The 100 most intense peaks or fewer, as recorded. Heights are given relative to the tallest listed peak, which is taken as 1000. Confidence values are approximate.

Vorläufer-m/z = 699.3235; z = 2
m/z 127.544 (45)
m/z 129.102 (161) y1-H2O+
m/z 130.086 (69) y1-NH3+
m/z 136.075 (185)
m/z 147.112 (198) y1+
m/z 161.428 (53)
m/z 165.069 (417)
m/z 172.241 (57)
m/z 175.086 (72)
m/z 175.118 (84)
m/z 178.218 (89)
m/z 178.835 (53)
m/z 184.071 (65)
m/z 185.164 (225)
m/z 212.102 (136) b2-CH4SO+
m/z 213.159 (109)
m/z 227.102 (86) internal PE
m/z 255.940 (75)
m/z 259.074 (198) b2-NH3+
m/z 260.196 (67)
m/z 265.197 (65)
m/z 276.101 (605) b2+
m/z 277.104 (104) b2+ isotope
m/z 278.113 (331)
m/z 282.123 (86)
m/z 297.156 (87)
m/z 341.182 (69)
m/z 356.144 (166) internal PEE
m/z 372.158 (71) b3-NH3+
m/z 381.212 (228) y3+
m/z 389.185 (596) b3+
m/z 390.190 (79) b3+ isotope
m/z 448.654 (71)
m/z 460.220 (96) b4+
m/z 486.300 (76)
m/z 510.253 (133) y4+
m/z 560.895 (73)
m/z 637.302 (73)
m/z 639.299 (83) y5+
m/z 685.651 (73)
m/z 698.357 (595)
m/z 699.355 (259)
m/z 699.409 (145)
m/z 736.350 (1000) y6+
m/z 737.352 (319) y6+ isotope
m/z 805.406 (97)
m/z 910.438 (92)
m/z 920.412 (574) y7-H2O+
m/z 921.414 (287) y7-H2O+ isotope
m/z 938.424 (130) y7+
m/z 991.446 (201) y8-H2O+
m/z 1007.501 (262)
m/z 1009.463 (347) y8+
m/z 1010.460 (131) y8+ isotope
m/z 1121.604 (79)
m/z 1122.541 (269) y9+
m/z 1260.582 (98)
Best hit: M(+15.99)QLAW(+15.99)PEESFK
Estimated confidence: 0.90
Monoisotopic mass: 1396.6333 Da | Precursor mass error: -0.6 ppm | Share of listed intensity explained: 60% | Bonds covered: 8 of 10 | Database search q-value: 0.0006 | Source protein: Cytochrome-c oxidase (Fjoh_1641, A5FJE4) | Measured neutral mass: 1396.632 Da | Order taken from the database: M1-Q2, S9-F10

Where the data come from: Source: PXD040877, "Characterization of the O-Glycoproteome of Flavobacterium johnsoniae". Derived from Flavobacterium johnsoniae UW101. Conditions of this sample: strain: UW101; extract: SDS-PAGE gel bands, trypsin digest. Proteolysis: trypsin. Spectra were acquired on Orbitrap Fusion Lumos.